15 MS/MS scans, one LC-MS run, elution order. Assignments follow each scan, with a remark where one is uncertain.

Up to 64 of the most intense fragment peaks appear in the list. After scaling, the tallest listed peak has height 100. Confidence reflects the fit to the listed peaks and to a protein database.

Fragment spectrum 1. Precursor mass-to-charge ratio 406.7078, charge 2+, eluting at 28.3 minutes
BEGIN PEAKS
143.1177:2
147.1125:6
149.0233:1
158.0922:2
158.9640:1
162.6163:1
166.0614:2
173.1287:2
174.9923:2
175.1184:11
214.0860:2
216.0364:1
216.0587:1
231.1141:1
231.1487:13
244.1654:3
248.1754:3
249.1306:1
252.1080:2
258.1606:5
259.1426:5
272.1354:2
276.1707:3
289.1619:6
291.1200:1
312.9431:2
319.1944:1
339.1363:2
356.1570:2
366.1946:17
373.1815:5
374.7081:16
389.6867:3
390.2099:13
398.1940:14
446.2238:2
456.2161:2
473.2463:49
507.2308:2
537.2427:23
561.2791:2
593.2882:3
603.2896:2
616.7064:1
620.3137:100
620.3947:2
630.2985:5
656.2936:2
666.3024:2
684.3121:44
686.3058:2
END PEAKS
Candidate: KFCASTR
P(correct): 35%
Matched peaks:
* 158.0922 = y1-NH3
* 175.1184 = y1
* 248.1754 = a2
* 258.1606 = b2-H2O
* 259.1426 = b2-NH3
* 276.1707 = b2
* 398.1940 = p-NH3 2+
* 537.2427 = b5
* 666.3024 = y6-H2O
* 684.3121 = y6

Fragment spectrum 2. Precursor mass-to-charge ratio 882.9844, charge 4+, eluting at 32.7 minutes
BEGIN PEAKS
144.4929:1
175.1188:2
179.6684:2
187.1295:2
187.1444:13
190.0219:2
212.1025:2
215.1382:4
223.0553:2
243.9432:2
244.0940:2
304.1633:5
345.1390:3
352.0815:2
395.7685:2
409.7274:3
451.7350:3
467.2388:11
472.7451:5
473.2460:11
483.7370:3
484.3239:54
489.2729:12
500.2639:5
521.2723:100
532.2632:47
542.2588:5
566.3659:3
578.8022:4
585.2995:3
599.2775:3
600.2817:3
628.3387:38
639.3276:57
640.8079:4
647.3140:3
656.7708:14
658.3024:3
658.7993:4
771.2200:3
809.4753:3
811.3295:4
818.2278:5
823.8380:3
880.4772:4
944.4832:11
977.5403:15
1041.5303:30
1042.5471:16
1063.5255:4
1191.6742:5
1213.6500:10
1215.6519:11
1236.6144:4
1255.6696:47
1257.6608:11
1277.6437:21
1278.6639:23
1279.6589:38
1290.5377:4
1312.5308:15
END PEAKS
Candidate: unknown

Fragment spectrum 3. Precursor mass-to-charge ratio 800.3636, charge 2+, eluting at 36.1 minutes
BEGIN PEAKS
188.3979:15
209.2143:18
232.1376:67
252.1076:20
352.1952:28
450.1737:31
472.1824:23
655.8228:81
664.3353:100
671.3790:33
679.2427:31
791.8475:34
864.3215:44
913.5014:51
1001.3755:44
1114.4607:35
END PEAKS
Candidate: LKEDLHNANDCDGR
P(correct): 90%
Formula: C63H102N22O25S
Error: +1.2 ppm
Matched intensity: 47%
Protein: SRSF protein kinase 1 (Srpk1, A0A9K3Y6Q8)
Protein's organism: Rattus norvegicus
Matched peaks:
* 232.1376 = y2
* 252.1076 = internal-HN
* 450.1737 = y4
* 679.2427 = y6
* 791.8475 = p-NH3 2+
* 864.3215 = y8
* 1001.3755 = y9
* 1114.4607 = y10

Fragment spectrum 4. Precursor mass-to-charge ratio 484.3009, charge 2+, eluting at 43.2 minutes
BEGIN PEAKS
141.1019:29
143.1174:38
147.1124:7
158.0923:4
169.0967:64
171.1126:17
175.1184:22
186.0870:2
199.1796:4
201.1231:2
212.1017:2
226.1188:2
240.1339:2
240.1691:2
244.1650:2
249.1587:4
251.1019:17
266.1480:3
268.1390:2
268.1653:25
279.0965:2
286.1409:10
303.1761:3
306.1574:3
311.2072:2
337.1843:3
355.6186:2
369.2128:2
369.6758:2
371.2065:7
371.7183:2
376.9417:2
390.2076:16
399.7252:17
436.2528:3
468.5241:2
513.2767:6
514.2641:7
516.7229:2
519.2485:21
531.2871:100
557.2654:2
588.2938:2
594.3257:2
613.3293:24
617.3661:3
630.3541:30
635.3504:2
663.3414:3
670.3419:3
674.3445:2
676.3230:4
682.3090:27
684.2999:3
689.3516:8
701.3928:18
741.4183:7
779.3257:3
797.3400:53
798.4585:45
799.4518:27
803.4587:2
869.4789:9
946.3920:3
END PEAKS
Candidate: unassigned

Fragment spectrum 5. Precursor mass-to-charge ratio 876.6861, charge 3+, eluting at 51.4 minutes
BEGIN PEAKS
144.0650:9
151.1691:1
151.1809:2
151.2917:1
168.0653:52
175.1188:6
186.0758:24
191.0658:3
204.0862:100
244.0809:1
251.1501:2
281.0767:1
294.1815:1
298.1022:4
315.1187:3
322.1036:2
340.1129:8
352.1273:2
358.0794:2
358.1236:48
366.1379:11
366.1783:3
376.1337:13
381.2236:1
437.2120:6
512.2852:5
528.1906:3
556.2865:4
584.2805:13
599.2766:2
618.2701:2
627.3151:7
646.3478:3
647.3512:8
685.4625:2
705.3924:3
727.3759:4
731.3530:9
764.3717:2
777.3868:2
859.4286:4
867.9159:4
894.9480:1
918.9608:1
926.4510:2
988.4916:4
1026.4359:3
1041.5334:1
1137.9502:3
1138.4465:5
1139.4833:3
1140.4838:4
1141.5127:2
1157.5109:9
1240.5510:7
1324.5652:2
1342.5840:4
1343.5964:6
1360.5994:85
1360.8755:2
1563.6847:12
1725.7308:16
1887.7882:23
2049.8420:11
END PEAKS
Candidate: no peptide assigned

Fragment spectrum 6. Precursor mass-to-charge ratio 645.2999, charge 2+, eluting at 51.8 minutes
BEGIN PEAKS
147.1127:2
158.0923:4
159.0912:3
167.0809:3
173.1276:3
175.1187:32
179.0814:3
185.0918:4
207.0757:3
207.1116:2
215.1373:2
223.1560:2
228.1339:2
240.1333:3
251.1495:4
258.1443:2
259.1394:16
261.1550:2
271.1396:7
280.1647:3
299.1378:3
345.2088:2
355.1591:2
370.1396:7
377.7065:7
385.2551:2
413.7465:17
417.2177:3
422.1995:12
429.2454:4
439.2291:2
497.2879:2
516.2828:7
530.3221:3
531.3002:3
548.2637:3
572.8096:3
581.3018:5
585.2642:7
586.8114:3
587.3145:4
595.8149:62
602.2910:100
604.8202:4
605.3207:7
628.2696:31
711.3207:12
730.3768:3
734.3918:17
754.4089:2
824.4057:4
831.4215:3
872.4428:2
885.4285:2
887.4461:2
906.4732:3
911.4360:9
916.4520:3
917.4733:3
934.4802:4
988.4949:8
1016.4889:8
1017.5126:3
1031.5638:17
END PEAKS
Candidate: YSQSIYMQNR
P(correct): 85%
Formula: C55H84N16O18S
Error: -1.4 ppm
Matched intensity: 13%
Protein: Plakophilin-2 (Pkp2, F1M7L9)
Protein's organism: Rattus norvegicus
Matched peaks:
* 158.0923 = y1-NH3
* 175.1187 = y1
* 417.2177 = y3
* 548.2637 = y4
* 711.3207 = y5
* 824.4057 = y6
* 911.4360 = y7

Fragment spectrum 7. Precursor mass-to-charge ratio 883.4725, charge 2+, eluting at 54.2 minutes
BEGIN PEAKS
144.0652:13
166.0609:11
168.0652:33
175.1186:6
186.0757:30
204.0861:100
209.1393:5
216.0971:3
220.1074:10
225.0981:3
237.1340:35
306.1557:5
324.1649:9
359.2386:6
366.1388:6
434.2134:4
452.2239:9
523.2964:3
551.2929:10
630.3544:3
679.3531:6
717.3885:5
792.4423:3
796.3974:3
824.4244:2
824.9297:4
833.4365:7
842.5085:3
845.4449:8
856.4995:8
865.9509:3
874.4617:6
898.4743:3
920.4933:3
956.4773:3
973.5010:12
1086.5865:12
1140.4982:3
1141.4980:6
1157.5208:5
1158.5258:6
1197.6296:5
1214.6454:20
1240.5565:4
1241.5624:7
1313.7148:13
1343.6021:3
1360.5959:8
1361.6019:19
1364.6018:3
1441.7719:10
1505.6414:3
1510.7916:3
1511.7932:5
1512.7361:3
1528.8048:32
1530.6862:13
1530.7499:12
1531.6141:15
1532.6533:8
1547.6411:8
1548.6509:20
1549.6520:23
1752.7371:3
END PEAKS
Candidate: no peptide assigned

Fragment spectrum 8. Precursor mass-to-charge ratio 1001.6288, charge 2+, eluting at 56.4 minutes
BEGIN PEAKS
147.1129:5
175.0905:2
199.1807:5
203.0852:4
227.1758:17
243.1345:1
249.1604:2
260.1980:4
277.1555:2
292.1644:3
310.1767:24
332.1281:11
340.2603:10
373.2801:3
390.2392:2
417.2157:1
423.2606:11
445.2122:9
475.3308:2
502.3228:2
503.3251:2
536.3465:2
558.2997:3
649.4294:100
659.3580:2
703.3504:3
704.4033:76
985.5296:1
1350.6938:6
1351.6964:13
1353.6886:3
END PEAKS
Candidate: no peptide assigned

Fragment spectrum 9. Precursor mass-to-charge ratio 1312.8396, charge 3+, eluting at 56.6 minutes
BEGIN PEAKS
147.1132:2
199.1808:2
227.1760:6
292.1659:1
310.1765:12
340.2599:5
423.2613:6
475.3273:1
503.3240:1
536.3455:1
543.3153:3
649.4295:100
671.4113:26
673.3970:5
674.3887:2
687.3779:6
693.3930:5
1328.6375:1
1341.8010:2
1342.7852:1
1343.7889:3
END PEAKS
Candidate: none found

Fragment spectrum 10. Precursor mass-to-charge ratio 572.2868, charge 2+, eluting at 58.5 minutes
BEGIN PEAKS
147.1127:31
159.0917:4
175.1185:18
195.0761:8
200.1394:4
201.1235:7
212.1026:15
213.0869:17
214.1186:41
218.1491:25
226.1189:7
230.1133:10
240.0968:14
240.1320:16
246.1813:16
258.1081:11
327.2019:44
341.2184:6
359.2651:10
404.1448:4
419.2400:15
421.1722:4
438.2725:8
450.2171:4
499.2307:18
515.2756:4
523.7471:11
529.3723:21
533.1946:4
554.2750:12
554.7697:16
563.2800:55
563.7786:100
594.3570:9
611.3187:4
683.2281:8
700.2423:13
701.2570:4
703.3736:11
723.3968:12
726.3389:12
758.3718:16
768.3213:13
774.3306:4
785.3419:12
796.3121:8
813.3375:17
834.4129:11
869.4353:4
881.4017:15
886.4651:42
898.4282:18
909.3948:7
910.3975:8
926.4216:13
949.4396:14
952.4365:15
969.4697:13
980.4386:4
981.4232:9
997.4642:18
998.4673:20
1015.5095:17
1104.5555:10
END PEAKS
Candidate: QMYRM[+15.9949]SLAK
P(correct): 35%
Not ruled out: QM[+15.9949]YRMSLAK (confidence 5%)
The doubt is over which residue is modified.
Matched peaks, assuming the first:
* 147.1127 = y1
* 200.1394 = y2-H2O
* 201.1235 = y2-NH3
* 218.1491 = y2
* 499.2307 = b8 2+
* 563.2800 = p-H2O 2+
* 563.7786 = p-NH3 2+
* 785.3419 = a6
* 796.3121 = b6-NH3
* 813.3375 = b6
* 898.4282 = a7
* 909.3948 = b7-NH3
* 910.3975 = b7-NH3 isotope
* 926.4216 = b7
* 969.4697 = a8
* 980.4386 = b8-NH3
* 997.4642 = b8
* 998.4673 = y8-NH3
* 1015.5095 = y8

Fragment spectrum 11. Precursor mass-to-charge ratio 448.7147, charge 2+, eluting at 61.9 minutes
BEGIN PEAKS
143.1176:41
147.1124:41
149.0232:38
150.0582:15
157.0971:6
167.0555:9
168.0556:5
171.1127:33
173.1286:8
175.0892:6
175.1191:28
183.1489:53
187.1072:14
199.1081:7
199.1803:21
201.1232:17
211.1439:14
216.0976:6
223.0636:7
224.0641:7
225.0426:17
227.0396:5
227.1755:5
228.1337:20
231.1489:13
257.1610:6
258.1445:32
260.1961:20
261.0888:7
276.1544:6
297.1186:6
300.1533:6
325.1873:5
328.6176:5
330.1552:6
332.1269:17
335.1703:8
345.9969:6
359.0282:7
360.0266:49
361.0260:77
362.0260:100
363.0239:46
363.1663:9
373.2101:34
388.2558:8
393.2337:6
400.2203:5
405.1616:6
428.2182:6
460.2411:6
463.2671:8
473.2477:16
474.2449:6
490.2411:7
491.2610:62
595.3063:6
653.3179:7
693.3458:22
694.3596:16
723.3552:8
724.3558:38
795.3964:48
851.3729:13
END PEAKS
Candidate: none found

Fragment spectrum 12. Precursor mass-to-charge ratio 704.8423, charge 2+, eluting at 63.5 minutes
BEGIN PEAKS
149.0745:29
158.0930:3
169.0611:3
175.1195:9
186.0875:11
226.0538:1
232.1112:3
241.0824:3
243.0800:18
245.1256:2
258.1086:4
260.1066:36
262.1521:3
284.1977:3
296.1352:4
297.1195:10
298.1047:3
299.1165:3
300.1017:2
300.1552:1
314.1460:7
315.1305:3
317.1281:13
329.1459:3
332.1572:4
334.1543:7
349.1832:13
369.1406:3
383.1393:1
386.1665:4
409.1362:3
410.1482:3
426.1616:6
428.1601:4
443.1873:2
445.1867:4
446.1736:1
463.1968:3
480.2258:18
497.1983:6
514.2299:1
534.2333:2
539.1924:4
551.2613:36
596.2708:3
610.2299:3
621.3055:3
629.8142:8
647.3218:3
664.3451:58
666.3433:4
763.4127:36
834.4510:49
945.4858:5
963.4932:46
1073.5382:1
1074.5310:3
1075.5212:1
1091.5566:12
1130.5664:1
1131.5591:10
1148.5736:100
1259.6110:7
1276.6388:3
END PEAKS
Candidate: no peptide assigned

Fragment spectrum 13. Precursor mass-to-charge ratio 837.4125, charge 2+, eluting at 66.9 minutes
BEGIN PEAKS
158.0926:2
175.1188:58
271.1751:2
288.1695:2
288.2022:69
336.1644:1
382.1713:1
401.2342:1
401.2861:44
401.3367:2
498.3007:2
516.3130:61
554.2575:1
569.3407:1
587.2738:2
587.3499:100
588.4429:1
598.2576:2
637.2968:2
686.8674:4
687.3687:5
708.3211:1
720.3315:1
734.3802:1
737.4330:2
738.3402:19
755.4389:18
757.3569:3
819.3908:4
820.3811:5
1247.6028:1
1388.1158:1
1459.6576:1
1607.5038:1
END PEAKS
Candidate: none found

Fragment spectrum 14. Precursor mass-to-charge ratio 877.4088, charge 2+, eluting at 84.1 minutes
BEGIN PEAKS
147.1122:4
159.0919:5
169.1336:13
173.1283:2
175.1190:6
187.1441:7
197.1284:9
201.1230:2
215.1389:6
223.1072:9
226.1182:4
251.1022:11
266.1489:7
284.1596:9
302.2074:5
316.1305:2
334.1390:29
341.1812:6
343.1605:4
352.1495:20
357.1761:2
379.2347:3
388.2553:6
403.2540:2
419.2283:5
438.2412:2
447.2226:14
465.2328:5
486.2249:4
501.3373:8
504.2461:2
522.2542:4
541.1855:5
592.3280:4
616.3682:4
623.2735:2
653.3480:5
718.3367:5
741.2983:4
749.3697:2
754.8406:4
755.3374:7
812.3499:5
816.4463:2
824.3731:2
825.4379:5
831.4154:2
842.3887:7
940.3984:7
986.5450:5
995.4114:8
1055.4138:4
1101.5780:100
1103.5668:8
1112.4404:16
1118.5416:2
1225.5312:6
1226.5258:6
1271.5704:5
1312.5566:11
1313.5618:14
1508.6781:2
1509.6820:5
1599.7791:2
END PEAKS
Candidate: unassigned

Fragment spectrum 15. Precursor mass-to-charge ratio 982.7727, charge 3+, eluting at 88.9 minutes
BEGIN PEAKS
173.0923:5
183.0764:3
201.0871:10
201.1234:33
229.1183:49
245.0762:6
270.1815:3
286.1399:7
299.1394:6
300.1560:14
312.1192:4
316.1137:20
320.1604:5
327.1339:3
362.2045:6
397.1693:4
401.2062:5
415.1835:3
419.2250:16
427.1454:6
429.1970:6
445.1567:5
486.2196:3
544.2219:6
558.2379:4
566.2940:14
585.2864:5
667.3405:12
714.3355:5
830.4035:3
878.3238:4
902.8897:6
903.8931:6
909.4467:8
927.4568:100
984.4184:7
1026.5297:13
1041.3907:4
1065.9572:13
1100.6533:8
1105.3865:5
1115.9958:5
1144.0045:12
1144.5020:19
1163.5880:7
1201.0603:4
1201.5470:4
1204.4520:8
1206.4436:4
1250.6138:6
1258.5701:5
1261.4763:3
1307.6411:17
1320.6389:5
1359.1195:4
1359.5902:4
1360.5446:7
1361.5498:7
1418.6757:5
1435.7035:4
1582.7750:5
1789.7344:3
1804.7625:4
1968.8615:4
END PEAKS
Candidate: none found

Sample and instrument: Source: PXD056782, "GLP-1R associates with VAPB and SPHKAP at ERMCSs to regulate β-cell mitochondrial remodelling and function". Sample: Rattus norvegicus. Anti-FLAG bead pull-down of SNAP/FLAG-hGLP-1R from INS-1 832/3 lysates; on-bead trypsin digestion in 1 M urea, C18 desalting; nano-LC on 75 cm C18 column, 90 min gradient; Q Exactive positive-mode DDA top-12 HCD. Sample details: material: beta cell line (insulinoma cells); extract: anti-FLAG co-immunoprecipitate, on-bead tryptic digest. The peptides result from digestion with trypsin. Data were collected with HCD fragmentation on Q Exactive.